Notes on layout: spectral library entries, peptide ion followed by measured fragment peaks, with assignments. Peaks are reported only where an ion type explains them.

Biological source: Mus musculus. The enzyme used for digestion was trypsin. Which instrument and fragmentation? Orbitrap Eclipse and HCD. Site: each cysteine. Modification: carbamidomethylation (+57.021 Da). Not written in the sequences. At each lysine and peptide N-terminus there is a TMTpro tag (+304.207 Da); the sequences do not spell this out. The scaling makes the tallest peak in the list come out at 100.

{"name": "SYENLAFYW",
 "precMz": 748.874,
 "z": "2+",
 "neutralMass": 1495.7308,
 "mass": [120.081, 136.076, 159.092, 205.097, 226.083, 244.093, 305.215, 364.251, 368.161, 392.247, 527.315, 537.299, 555.310, 656.358, 684.353, 770.401, 780.385, 798.396, 883.485, 893.469, 911.480, 954.520, 964.501, 965.490, 982.517, 1101.590, 1129.583],
 "h": [23, 40, 3, 13, 2, 2, 2, 2, 9, 10, 3, 2, 18, 3, 30, 8, 2, 100, 8, 1, 24, 2, 1, 2, 23, 2, 2],
 "annotation": ["imm F", "imm Y", "imm W", "y(1)+", "int(EN-H2O)", "int(EN)", "cleaved tag", "a(1)+", "y(2)+", "b(1)+", "a(2)+", "b(2)-H2O+", "b(2)+", "a(3)+", "b(3)+", "a(4)+", "b(4)-H2O+", "b(4)+", "a(5)+", "b(5)-H2O+", "b(5)+", "a(6)+", "b(6)-H2O+", "b(6)-NH3+", "b(6)+", "a(7)+", "b(7)+"]}
Reliability: firm, 99%

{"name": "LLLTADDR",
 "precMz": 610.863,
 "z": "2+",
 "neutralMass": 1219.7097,
 "mass": [112.087, 158.093, 175.119, 227.176, 273.120, 288.119, 290.146, 305.215, 388.147, 390.304, 405.173, 418.299, 459.184, 476.210, 503.388, 531.383, 560.232, 577.258, 601.858, 616.472, 644.467, 673.315, 690.342, 727.504, 745.515, 786.400, 798.541, 803.426, 816.551, 931.578, 1046.599],
 "h": [2, 6, 58, 2, 9, 2, 100, 8, 4, 11, 3, 30, 3, 3, 2, 31, 2, 5, 4, 2, 20, 2, 7, 4, 8, 2, 2, 13, 3, 25, 7],
 "annotation": ["imm R-NH3", "y(1)-NH3+", "y(1)+", "int(LL)", "y(2)-NH3+", "int(TAD)", "y(2)+", "cleaved tag", "y(3)-NH3+", "a(1)+", "y(3)+", "b(1)+", "y(4)-NH3+", "y(4)+", "a(2)+", "b(2)+", "y(5)-NH3+", "y(5)+", "prec-H2O++", "a(3)+", "b(3)+", "y(6)-NH3+", "y(6)+", "b(4)-H2O+", "b(4)+", "y(7)-NH3+", "b(5)-H2O+", "y(7)+", "b(5)+", "b(6)+", "b(7)+"]}
Reliability: firm, 99%

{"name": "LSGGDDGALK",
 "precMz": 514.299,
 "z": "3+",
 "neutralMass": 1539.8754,
 "mass": [173.056, 230.077, 282.706, 288.083, 305.214, 317.109, 345.105, 390.303, 418.299, 451.320, 487.321, 505.331, 544.340, 562.351, 564.404, 619.373, 635.441, 716.391, 734.400, 849.427, 888.435, 906.448, 949.490, 959.473, 977.485],
 "h": [3, 5, 4, 4, 5, 3, 3, 5, 27, 100, 3, 13, 2, 9, 55, 13, 3, 3, 21, 9, 4, 37, 11, 4, 27],
 "annotation": ["int(GD)", "int(GGD)", "y(2)++", "int(GDD)", "cleaved tag", "int(SGGD)", "int(GGDD)", "a(1)+", "b(1)+", "y(1)+", "b(2)-H2O+", "b(2)+", "b(3)-H2O+", "b(3)+", "y(2)+", "b(4)+", "y(3)+", "b(5)-H2O+", "b(5)+", "b(6)+", "b(7)-H2O+", "b(7)+", "a(8)+", "b(8)-H2O+", "b(8)+"]}
Reliability: firm, 99%

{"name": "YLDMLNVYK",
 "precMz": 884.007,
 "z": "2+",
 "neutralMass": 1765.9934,
 "mass": [136.076, 305.215, 440.283, 451.320, 468.278, 581.362, 614.384, 696.389, 713.452, 827.430, 827.495, 940.512, 940.579, 1054.556, 1071.618, 1153.625, 1316.686],
 "h": [29, 48, 31, 79, 60, 29, 75, 100, 23, 67, 38, 52, 14, 79, 22, 46, 17],
 "annotation": ["imm Y", "cleaved tag", "a(1)+", "y(1)+", "b(1)+", "b(2)+", "y(2)+", "b(3)+", "y(3)+", "b(4)+", "y(4)+", "b(5)+", "y(5)+", "b(6)+", "y(6)+", "b(7)+", "b(8)+"]}
Reliability: firm, 99%